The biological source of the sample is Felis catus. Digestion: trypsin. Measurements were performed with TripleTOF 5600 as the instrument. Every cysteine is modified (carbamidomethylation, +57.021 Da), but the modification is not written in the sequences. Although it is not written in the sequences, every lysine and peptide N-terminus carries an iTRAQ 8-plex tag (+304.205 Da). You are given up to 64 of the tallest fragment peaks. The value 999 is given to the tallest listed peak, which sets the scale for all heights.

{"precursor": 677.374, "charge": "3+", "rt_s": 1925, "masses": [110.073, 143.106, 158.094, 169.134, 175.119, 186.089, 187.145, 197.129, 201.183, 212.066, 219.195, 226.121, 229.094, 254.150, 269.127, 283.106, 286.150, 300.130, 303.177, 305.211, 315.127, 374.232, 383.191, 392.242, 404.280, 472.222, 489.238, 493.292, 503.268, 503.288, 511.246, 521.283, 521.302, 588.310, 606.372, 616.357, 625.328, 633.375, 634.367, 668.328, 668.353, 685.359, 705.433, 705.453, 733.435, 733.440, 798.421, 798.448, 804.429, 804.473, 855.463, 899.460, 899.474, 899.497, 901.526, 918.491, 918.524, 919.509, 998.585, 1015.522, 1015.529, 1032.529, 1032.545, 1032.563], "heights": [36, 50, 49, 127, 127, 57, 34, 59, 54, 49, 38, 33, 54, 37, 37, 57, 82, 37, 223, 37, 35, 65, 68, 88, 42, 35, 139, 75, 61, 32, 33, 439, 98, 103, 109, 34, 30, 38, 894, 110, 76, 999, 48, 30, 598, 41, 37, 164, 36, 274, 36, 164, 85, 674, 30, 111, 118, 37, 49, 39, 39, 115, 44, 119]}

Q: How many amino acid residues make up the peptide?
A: It contains 16 residues.

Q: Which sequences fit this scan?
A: SELVANNVTLPVGEQR
Certainty: 99%

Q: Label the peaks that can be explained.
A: y6 (685.359), b3 (634.367), y8 (899.497), b2 (521.283), b5 (804.473), y2 (303.177), y7 (798.448), y4 (489.238), y1 (175.119), int. PV-CO (169.134), b7 (1032.563), b6 (918.524), y6-NH3 (668.328), a3 (606.372), y5 (588.310), b1 (392.242), y2-NH3 (286.150), a2 (493.292), int. PVGE (383.191), b2-H2O (503.268), int. PV (197.129), int. AN (186.089), int. NN (229.094), y1-NH3 (158.094), b4 (733.440), b7-NH3 (1015.529), int. ANN (300.130), int. PVG (254.150), tag ion (305.211), y4-NH3 (472.222), b3-H2O (616.357)

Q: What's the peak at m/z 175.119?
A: m/z 175.119 is due to y1, that is, the last residue (R), charge 1+.

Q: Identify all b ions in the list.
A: b1, b2, b3, b4, b5, b6 and b7.

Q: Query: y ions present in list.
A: y1, y2, y4, y5, y6, y7 and y8.